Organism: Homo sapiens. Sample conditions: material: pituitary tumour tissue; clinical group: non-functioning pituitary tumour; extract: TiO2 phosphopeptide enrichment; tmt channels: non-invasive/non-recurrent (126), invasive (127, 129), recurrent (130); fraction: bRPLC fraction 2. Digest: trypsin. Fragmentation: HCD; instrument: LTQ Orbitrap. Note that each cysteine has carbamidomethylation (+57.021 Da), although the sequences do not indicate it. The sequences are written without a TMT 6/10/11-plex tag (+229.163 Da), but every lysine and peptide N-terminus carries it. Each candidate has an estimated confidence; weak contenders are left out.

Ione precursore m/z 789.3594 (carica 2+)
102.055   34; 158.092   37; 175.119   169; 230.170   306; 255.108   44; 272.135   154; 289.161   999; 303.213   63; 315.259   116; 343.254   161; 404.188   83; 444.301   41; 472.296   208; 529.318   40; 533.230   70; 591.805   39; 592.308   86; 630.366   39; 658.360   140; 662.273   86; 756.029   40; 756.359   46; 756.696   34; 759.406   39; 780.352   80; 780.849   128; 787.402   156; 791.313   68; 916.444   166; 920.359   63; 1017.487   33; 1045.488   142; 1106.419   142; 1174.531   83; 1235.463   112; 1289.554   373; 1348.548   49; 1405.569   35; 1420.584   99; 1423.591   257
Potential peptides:
  LEGQ(+0.98)EEEEDNR - 0.99
PTMs: deamidation on Q4
Molecular formula: C60[13C]4H101N16[15N]O29
Monoisotopic mass: 1576.7056 Da
Matched intensity: 84%
Cleavages seen: 10 of 10
From protein: Chromogranin-A (CHGA, P10645)
Position in protein: 358-368
Protein's organism: Homo sapiens
Observed mass: 1576.704 Da
Marked peaks: 102.06 (immonium E); 158.09 (y1-NH3); 175.12 (y1); 230.17 (intact tag); 272.14 (y2-NH3); 289.16 (y2); 315.26 (a1); 343.25 (b1); 404.19 (y3); 444.30 (a2); 472.30 (b2); 529.32 (b3); 533.23 (y4); 630.37 (a4); 658.36 (b4); 662.27 (y5); 759.41 (a5); 780.35 (p-H2O^2+); 780.85 (p-NH3^2+); 787.40 (b5); 791.31 (y6); 916.44 (b6); 920.36 (y7); 1017.49 (a7); 1045.49 (b7); 1106.42 (y9); 1174.53 (b8); 1235.46 (y10); 1289.55 (b9)